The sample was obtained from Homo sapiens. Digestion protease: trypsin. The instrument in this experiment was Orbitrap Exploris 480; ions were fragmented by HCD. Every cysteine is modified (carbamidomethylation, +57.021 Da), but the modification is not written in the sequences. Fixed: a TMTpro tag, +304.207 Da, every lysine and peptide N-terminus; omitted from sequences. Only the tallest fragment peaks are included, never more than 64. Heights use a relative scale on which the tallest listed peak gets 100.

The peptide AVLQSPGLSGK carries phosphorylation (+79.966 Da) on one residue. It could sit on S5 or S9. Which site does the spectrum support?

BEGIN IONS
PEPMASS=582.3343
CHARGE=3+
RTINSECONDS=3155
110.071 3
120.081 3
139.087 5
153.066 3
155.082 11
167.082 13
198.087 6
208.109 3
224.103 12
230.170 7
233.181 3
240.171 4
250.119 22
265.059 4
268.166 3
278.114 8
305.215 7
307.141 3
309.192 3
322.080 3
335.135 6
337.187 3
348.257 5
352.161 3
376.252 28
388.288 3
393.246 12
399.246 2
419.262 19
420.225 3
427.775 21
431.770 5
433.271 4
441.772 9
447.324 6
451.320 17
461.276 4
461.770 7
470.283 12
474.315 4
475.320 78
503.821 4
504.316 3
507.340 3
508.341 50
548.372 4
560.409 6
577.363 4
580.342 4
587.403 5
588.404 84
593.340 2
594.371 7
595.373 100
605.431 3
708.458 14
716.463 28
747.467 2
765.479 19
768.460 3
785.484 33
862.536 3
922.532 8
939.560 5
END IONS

Modified at S5: AVLQS[Phospho]PGLSGK. Localization to S5 is in line with y3 at 595.373, y4 at 708.458 and y5 at 765.479; localization to S9 is not.

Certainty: confident
Assigned peaks:
| m/z | ion |
|---|---|
| 155.082 | internal PG |
| 265.059 | internal S[Phospho]P |
| 268.166 | internal PGL |
| 305.215 | tag ion |
| 322.080 | internal S[Phospho]PG |
| 348.257 | a1 |
| 376.252 | b1 |
| 431.770 | y6++ |
| 447.324 | a2 |
| 451.320 | y1 |
| 475.320 | b2 |
| 508.341 | y2 |
| 560.409 | a3 |
| 577.363 | y3-H2O |
| 588.404 | b3 |
| 595.373 | y3 |
| 708.458 | y4 |
| 716.463 | b4 |
| 747.467 | y5-H2O |
| 765.479 | y5 |
| 785.484 | b5-H3PO4 |
| 862.536 | y6 |
| 939.560 | b7-H3PO4 |